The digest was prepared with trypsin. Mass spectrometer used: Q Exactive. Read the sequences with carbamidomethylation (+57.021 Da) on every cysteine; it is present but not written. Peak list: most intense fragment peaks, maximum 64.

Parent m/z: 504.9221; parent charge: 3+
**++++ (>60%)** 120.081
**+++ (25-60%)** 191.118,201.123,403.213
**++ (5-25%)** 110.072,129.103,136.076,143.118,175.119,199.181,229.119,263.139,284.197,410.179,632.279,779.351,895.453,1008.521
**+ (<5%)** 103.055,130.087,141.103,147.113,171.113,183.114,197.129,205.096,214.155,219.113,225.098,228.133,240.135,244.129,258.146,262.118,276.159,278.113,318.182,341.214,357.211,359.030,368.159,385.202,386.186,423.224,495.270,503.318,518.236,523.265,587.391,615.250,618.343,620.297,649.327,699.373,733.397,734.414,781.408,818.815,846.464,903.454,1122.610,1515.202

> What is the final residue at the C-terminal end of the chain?
Lysine, K.

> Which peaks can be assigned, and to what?
147.113 is y_1; 276.159 is y_2; 423.224 is y_3; 699.373 is y_5; 903.454 is y_7; 225.098 is b_2; 410.179 is b_4; 523.265 is b_5; 129.103 is y_1-H2O; 130.087 is y_1-NH3; 258.146 is y_2-H2O; 495.270 is a_5; 368.159 is internal GFY; 110.072 is Imm-H; 120.081 is Imm-F; 136.076 is Imm-Y

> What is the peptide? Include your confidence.
- HSANISGFYLFEK (confidence 0.99)
Likely co-fragmented peptide: AFGLIINYDKVEK, 3+, precursor 503.95. Ions: 219.113 is b_2; 503.318 is y_4; 618.343 is y_5; 781.408 is y_6; 895.453 is y_7